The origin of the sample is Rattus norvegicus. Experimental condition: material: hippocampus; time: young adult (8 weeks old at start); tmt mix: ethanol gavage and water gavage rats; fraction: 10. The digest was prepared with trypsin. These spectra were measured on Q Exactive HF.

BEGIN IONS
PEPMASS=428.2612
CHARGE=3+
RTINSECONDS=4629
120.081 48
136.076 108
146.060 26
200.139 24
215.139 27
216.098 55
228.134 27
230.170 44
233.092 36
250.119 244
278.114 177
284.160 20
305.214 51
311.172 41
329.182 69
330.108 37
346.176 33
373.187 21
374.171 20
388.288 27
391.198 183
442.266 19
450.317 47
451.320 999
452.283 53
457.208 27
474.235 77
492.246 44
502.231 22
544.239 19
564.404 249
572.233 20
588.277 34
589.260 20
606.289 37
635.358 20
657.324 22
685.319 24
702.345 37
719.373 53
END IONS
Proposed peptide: NYLTNLLK(tmtpro) (confidence 99%)
PTMs: a TMTpro tag on K8 | Molecular formula: C53[13C]7H100N12[15N]2O16 | Intensity explained: 83% | Bond coverage: 6 of 7 | Source protein: Cullin-1 (Cul1, A0A8I5Y0H0) | Position in protein: 98-105 | Taxon: Rattus norvegicus | Neutral mass: 1281.762 Da
Labelled peaks: Y immonium (136.076) | int(NL-CO) (200.139) | int(LT) (215.139) | int(TN) (216.098) | int(NL) (228.134) | a2 (250.119) | b2 (278.114) | whole tag (305.214) | int(LTN-H2O) (311.172) | int(LTN) (329.182) | b3-H2O (373.187) | b3-NH3 (374.171) | b3 (391.198) | int(LTNL) (442.266) | y1 (451.320) | b4-H2O (474.235) | b4 (492.246) | y2 (564.404) | b5-H2O (588.277) | b5-NH3 (589.260) | b5 (606.289) | b6-NH3 (702.345) | b6 (719.373)